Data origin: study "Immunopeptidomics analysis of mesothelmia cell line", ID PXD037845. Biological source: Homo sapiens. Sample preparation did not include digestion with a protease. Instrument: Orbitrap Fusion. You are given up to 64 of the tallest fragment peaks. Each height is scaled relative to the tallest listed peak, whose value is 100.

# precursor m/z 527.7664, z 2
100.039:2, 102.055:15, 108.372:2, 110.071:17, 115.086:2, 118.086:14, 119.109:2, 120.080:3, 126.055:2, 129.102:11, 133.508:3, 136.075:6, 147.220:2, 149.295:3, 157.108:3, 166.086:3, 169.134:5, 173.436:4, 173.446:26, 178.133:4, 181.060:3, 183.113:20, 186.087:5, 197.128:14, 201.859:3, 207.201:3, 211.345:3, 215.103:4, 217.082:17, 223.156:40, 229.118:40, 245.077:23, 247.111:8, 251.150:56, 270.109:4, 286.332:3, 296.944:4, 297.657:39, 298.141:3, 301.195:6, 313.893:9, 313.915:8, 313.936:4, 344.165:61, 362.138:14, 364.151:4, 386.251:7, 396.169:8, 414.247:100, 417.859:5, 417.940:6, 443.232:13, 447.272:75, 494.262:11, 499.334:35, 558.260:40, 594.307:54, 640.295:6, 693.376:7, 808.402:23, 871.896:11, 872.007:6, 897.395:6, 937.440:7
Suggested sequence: HIPVM[Oxidation]VDEV
Probability correct: 99%
Runners-up: nothing close
Modified residues: oxidation on M5; Molecular formula: C46H75N11O15S; Backbone bonds with an ion: 6 of 8; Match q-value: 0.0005; Observed mass: 1053.518 Da
Peaks accounted for: imm. E (102.055), imm. H (110.071), y1 (118.086), a2 (223.156), y2-H2O (229.118), b2 (251.150), b5^2 (297.657), int PVM[Oxidation] (344.165), int M[Oxidation]VD (362.138), int PVM[Oxidation]V (443.232), b4 (447.272), int PVM[Oxidation]VD (558.260), b5 (594.307), b6 (693.376), b7 (808.402), b8 (937.440)